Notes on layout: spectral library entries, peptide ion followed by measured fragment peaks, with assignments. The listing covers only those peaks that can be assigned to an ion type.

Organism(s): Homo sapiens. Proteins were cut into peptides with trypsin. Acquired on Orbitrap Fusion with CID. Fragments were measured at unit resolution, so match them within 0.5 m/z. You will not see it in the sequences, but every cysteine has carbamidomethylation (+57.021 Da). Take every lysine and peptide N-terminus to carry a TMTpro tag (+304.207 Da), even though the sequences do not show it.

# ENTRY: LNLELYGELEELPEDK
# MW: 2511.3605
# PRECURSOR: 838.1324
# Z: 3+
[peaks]
[451.4, 13] y1+;[566.3, 3] y2+;[618.8, 16] b8++
[675.5, 28] b9++;[740.0, 28] b10++;[774.4, 10] b4+ or y4-H2O+
[792.5, 100] y4+;[793.5, 24] y4+ isotope;[804.6, 42] b11++
[861.2, 31] b12++;[887.6, 10] b5+;[905.5, 8] y5+
[906.6, 5] y5+ isotope;[1050.6, 13] b6+;[1051.6, 5] b6+ isotope
[1236.7, 14] b8+;[1237.8, 7] b8+ isotope;[1349.8, 6] b9+
[1350.8, 5] b9+ isotope
Confidence: 0.99

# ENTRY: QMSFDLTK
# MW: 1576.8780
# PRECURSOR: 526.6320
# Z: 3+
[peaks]
[451.3, 44] y1+;[452.2, 13] y1+ isotope;[464.2, 2] y5++
[513.8, 53] b6++;[520.6, 100] prec-H2O+++;[552.4, 24] y2+
[553.3, 8] y2+ isotope;[555.5, 9] b7-H2O++;[564.4, 55] b2+ or b7++
[913.4, 7] b5+;[914.5, 2] b5+ isotope
Confidence: 0.99

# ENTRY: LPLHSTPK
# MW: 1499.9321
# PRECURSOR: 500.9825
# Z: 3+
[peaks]
[383.3, 40] b4++;[418.0, 13] b5-H2O++ or b1+;[426.7, 24] b5++
[451.4, 12] y1+;[452.4, 3] y1+ isotope;[468.5, 77] b6-H2O++
[477.4, 37] b6++;[495.1, 100] prec-H2O+++;[548.3, 65] y2+
[549.3, 18] y2+ isotope;[628.5, 15] b3+;[629.4, 7] b3+ isotope
[649.3, 15] y3+;[650.5, 4] y3+ isotope;[736.4, 10] y4+
[737.4, 4] y4+ isotope
Confidence: 0.98